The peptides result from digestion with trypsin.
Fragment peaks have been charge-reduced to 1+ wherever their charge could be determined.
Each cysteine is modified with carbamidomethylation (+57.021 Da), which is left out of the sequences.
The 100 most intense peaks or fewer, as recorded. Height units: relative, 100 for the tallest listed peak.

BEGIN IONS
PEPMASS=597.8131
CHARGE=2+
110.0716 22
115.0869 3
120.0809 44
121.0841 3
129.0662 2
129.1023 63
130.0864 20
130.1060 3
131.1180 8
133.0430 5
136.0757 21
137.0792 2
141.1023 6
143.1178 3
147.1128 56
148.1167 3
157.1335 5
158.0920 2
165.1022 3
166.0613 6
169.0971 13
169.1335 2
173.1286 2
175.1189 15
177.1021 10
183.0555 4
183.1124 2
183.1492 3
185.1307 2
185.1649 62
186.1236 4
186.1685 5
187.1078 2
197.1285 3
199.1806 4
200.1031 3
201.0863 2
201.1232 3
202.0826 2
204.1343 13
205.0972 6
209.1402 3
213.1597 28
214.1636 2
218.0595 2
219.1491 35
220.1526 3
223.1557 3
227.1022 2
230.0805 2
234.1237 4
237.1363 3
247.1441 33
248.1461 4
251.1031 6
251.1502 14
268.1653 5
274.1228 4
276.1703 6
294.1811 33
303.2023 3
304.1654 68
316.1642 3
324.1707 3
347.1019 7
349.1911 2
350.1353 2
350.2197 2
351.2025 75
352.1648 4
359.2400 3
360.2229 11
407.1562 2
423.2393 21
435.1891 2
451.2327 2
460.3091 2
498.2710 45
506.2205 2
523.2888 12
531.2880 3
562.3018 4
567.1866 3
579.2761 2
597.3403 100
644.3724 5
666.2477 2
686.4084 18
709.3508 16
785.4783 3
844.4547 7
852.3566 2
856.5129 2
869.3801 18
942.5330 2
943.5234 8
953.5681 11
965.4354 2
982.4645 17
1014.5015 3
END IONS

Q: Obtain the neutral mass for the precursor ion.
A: Take the m/z, subtract 1.00728, multiply what remains by 2, and you get 1193.612 Da.

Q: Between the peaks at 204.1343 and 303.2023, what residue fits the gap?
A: That is a gap of 99.0680, so it matches valine (V) (residue mass 99.0684).

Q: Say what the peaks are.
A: 147.1128 -> y1 +K, 204.1343 -> y2 +G, 303.2023 -> y3 +V, 360.2229 -> y4 +G, 523.2888 -> y5 +Y, 709.3508 -> y7 +GE, 869.3801 -> y8 +C, 982.4645 -> y9 +L, 213.1597 -> b2 +VI, 129.1023 -> y1-H2O, 130.0864 -> y1-NH3, 186.1236 -> y2-H2O, 187.1078 -> y2-NH3, 852.3566 -> y8-NH3, 965.4354 -> y9-NH3, 185.1649 -> a2, 347.1019 -> internal CGE, 350.1353 -> internal GEY, 407.1562 -> internal GEYG, 133.0430 -> Imm-C(cam), 136.0757 -> Imm-Y, 130.1060 -> y1-H2O iso1, 137.0792 -> Imm-Y iso1, 148.1167 -> y1 iso1, 186.1685 -> a2 iso1, 214.1636 -> b2 iso1

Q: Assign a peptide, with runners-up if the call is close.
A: VILCGEYGVGK - 0.99

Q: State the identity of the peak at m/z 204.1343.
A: At m/z 204.1343: y2, corresponding to the last 2 residues (GK), charge 1+.

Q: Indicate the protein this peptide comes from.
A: Ras-related protein Rab-1A (LOC118273454, A0A2H1VZL7, Spodoptera frugiperda), residues 11 to 21 (not unique: other genes encoding it, 1).

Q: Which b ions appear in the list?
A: b2.